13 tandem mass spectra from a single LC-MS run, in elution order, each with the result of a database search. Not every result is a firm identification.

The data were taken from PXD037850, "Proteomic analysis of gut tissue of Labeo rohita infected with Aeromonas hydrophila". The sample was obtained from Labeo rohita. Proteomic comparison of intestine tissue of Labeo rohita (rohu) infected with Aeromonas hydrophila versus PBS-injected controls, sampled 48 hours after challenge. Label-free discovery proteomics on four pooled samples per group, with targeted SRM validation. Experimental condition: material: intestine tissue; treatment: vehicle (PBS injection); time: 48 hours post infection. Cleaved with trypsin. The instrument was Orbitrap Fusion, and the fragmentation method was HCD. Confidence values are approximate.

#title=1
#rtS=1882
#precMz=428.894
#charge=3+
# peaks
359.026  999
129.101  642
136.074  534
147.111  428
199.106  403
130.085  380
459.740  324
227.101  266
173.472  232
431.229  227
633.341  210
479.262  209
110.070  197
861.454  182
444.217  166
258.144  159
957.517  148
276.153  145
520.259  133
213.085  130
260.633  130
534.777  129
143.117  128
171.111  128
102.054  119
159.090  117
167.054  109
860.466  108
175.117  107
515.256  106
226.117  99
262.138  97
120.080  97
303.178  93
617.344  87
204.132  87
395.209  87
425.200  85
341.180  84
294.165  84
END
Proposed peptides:
#1 TPEPDKELVEK - 99%
Mods: none
Matched intensity: 41%
Ion assignments: 102.05 immonium E, 129.10 y1-H2O, 130.09 y1-NH3, 147.11 y1, 171.11 a2, 199.11 b2, 258.14 y2-H2O, 276.15 y2, 341.18 int. PDK, 395.21 y10+++, 425.20 b4, 479.26 y8++, 534.78 y9-H2O++, 617.34 y5, 860.47 y7, 957.52 y8

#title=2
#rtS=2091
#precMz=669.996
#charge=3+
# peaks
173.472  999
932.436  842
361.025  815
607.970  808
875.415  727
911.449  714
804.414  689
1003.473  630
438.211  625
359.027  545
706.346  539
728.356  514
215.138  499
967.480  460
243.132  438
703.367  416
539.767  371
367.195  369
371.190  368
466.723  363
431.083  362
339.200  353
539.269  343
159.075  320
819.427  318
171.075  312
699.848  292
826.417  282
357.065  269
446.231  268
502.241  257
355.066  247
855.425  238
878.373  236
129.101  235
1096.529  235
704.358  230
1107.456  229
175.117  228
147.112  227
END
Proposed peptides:
#1 GEP[+15.9949]GPVGPQGLAGP[+15.9949]SGEEGKR - 40%
Ion assignments: 159.08 a2, 175.12 y1, 367.20 int. P[+15.9949]GPV, 438.21 y8++, 466.72 y9++, 502.24 y10++, 607.97 y19+++, 699.85 y14++, 728.36 y15++, 826.42 y17++, 875.42 y8, 911.45 y19++, 932.44 y9, 1003.47 y10

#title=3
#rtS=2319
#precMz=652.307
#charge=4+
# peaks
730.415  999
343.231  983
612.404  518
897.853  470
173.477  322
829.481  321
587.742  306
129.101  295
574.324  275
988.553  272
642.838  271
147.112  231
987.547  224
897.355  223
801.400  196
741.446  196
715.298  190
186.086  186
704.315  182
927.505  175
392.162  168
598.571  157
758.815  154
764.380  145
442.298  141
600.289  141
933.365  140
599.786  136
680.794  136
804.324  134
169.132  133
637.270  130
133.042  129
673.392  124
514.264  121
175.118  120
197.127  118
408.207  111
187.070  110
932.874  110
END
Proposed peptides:
#1 NRHPAEGC[+57.0215]HDVSSC[+57.0215]ADAEGLVPVK picked at isotope +1 - 99%
Mods: carbamidomethylation on C8 and carbamidomethylation on C14
Matched intensity: 54%
Ion assignments: 129.10 y1-H2O, 133.04 immonium C(cam), 147.11 y1, 169.13 int. VP-CO, 187.07 int. EG, 197.13 int. VP, 343.23 y3, 392.16 b10+++, 408.21 b3, 442.30 y4, 587.74 b10++, 598.57 b16+++, 612.40 y6, 637.27 b11++, 680.79 b12++, 715.30 b13-H2O++, 741.45 y7, 804.32 b14++, 897.36 b16++, 897.85 b16++ iso1, 927.51 y9, 932.87 b17++

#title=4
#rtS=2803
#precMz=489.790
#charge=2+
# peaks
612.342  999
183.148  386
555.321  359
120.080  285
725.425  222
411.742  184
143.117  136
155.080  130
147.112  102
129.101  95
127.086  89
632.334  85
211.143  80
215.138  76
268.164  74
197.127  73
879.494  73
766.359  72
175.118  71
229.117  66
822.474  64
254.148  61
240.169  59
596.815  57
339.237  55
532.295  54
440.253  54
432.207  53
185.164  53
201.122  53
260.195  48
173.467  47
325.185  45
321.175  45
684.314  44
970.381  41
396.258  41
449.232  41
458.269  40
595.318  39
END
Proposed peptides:
#1 VGPIGPP[+15.9949]GLR - 70%
Ion assignments: 127.09 int. GP-CO, 129.10 a2, 155.08 int. GP, 175.12 y1, 183.15 int. PI-CO, 211.14 int. PI, 254.15 b3, 268.16 int. GPI, 325.19 int. GPIG, 411.74 y8++, 440.25 y9++, 458.27 y4, 555.32 y5, 595.32 y6-NH3, 612.34 y6, 725.43 y7, 822.47 y8, 879.49 y9

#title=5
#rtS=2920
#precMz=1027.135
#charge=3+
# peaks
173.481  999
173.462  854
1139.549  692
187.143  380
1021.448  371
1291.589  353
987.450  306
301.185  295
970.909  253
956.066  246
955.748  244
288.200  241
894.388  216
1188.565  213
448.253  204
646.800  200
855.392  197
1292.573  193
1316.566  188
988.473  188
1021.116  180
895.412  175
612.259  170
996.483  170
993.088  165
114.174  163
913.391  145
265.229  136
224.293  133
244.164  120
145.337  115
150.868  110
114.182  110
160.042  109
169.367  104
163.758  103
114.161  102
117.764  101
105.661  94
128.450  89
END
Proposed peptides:
#1 TLSAGSHAEHDGKPYC[+57.0215]NNPC[+57.0215]YSALFGPK picked at isotope +1 - 55%
Ion assignments: 187.14 a2, 244.16 y2, 301.19 y3, 448.25 y4, 894.39 y15++, 913.39 b17++, 1021.12 p-NH3+++, 1021.45 p-NH3+++ iso1, 1139.55 y10, 1291.59 b13, 1316.57 y23-NH3++

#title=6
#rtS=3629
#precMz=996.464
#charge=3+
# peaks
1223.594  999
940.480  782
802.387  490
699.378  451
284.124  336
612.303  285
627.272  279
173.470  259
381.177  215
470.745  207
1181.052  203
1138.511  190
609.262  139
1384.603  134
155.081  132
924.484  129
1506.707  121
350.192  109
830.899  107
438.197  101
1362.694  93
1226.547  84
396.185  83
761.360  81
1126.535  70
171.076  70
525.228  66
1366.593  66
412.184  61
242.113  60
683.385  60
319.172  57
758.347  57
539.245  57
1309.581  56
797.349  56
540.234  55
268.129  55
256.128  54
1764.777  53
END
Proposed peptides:
#1 GSAGPP[+15.9949]GSP[+15.9949]GPQGFTGPPGEPGEP[+15.9949]GAP[+15.9949]GPLGSR - 35%
Ion assignments: 155.08 int. GP, 171.08 int. P[+15.9949]G, 242.11 int. P[+15.9949]GA, 256.13 int. TGP, 268.13 int. GPP[+15.9949], 284.12 int. PGE, 319.17 y3, 350.19 y7++, 381.18 int. PPGE, 396.19 int. P[+15.9949]GPQ, 412.18 int. P[+15.9949]GAP[+15.9949]G, 438.20 int. PGEPG, 470.75 y10++, 525.23 int. PP[+15.9949]GSP[+15.9949]G, 540.23 b7, 609.26 b8-H2O, 612.30 y13++, 627.27 b8, 699.38 y7, 797.35 b10, 802.39 y17++, 830.90 y18++, 940.48 y10, 1126.54 y12, 1181.05 y25++, 1223.59 y13, 1226.55 b14, 1309.58 b15-H2O, 1366.59 b16-H2O, 1384.60 b16, 1506.71 y16, 1764.78 b20

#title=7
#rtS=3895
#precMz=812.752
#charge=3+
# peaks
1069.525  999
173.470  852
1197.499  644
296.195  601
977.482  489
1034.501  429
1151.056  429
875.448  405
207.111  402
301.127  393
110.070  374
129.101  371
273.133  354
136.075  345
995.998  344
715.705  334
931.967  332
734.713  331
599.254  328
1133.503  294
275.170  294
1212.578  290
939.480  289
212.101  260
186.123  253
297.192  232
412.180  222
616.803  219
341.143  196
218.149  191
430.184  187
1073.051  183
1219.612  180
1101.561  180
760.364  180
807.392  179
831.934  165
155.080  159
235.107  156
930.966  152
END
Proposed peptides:
#1 AYGPGLQSSGLSVGKPAE[+57.0215]FTVDAK - 15%
#2 AYGPGLQSSGLSVGK[+57.0215]PAEFTVDAK - 10%
#3 AYGPGLQSSGLSVGKPAEFTVD[+57.0215]AK - 10%
Ion assignments, taking the likeliest candidate: 129.10 y1-H2O, 136.08 immonium Y, 207.11 a2, 212.10 int. GPG, 218.15 y2, 235.11 b2, 297.19 int. KPA, 715.71 y21+++, 734.71 y22+++, 831.93 y16++, 875.45 y17++, 930.97 y18-NH3++, 939.48 y18++, 1034.50 y9, 1073.05 y21++, 1101.56 y22++, 1219.61 y11

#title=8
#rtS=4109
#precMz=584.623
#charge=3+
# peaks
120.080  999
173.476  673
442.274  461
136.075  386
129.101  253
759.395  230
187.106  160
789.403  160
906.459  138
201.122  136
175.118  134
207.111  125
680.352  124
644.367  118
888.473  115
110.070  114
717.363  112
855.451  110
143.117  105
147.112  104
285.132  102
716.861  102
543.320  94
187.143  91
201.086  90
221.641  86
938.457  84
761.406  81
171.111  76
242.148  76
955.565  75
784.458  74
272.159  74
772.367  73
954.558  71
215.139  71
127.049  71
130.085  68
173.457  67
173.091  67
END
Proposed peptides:
#1 FHTPQSFFDTTPIGR picked at isotope +1 - 99%
Mods: none
Matched intensity: 42%
Ion assignments: 110.07 immonium H, 120.08 immonium F, 143.12 int. IG-CO, 171.11 int. IG, 175.12 y1, 221.64 y4++, 285.13 b2, 442.27 y4, 543.32 y5, 644.37 y6, 759.40 y7, 906.46 y8

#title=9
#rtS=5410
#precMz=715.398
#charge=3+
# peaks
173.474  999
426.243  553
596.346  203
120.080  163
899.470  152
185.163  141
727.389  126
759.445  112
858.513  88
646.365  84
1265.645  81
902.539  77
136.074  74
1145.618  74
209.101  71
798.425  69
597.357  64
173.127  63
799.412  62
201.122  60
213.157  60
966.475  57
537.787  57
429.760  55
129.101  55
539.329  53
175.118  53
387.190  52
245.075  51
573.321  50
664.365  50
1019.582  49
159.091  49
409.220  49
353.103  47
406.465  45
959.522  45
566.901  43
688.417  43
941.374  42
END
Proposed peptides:
#1 AHPAGLVLVTDAVTAMGLPPGR picked at isotope +1 - 99%
Mods: none
Matched intensity: 52%
Ion assignments: 173.13 int. VT-CO, 175.12 y1, 185.16 int. LV-CO, 201.12 int. VT, 209.10 b2, 213.16 int. LV, 409.22 y4-NH3, 426.24 y4, 429.76 b9++, 537.79 b11++, 539.33 y5, 573.32 b12++, 596.35 y6, 646.37 b7, 664.37 b14-H2O++, 727.39 y7, 759.45 b8, 798.43 y8, 858.51 b9, 899.47 y9, 959.52 y20-NH3++, 1145.62 b12

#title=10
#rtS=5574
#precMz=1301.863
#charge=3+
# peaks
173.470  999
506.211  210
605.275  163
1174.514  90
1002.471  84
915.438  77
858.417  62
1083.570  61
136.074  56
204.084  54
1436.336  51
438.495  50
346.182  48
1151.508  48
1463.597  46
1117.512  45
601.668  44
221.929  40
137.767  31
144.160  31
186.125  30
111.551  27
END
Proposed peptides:
#1 SAYPGEITSNMFC[+57.0215]AGFMEGGMDSC[+57.0215]QGDSGGPVVC[+57.0215]NGR picked at isotope +1 - 90%
Mods: carbamidomethylation on C13, carbamidomethylation on C24 and carbamidomethylation on C34
Matched intensity: 38%
Ion assignments: 136.07 immonium Y, 346.18 y3, 506.21 y4, 605.28 y5, 858.42 y8, 915.44 y9, 1002.47 y10, 1117.51 y11, 1151.51 b11, 1174.51 y12

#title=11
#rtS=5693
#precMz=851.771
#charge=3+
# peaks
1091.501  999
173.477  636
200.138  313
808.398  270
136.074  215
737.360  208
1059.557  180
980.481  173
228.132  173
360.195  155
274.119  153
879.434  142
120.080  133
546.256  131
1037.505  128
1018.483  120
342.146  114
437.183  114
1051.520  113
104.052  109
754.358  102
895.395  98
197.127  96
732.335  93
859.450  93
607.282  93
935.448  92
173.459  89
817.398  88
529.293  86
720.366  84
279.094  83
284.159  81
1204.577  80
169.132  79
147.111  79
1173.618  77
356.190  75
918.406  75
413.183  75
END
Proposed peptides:
#1 [+57.0215]-GLQSDTLYTVTLIPVYAEGDGQR - 35%
Ion assignments: 136.07 immonium Y, 169.13 int. PV-CO, 197.13 int. PV, 200.14 a2, 228.13 b2, 356.19 b3, 360.20 y3, 546.26 y10++, 732.34 y7, 754.36 b7-H2O, 895.40 y8, 918.41 b8-NH3, 935.45 b8, 1018.48 b9-H2O, 1091.50 y10, 1204.58 y11

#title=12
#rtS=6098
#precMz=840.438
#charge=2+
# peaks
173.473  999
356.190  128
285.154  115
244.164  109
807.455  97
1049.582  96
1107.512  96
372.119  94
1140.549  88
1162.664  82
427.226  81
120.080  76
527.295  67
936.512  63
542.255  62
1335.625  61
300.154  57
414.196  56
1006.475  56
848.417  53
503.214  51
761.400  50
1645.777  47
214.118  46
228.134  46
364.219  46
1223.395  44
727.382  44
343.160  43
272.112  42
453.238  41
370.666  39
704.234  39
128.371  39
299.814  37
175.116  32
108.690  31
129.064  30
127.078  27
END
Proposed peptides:
#1 [+43.0058]-GIAAAIEQNLEPWPK - 90%
Mods: carbamylation on the N-terminus
Matched intensity: 19%
Ion assignments: 214.12 b2, 244.16 y2, 285.15 b3, 356.19 b4, 427.23 b5, 527.30 y4, 1140.55 y9

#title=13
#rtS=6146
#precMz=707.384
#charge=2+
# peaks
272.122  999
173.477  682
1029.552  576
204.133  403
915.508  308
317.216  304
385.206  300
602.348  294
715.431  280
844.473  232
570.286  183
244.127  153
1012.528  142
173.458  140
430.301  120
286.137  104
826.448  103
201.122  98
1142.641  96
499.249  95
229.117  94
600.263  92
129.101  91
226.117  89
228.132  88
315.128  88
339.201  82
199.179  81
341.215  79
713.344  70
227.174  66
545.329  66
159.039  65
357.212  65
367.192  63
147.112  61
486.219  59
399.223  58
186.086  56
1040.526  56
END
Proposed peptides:
#1 [+43.0058]-DLLNAELGDILGK - 90%
Mods: carbamylation on the N-terminus
Matched intensity: 81%
Ion assignments: 129.10 y1-H2O, 147.11 y1, 159.04 b1, 186.09 int. NA, 199.18 int. LL-CO, 201.12 int. DI-CO, 204.13 y2, 227.17 int. LL, 228.13 int. LN, 229.12 int. DI, 244.13 a2, 272.12 b2, 286.14 int. LGD, 315.13 int. NAE, 317.22 y3, 341.22 int. LLN, 357.21 a3, 367.19 b3-H2O, 385.21 b3, 399.22 int. LGDI, 430.30 y4, 499.25 b4, 545.33 y5, 570.29 b5, 602.35 y6, 715.43 y7, 844.47 y8, 915.51 y9, 1012.53 y10-NH3, 1029.55 y10, 1142.64 y11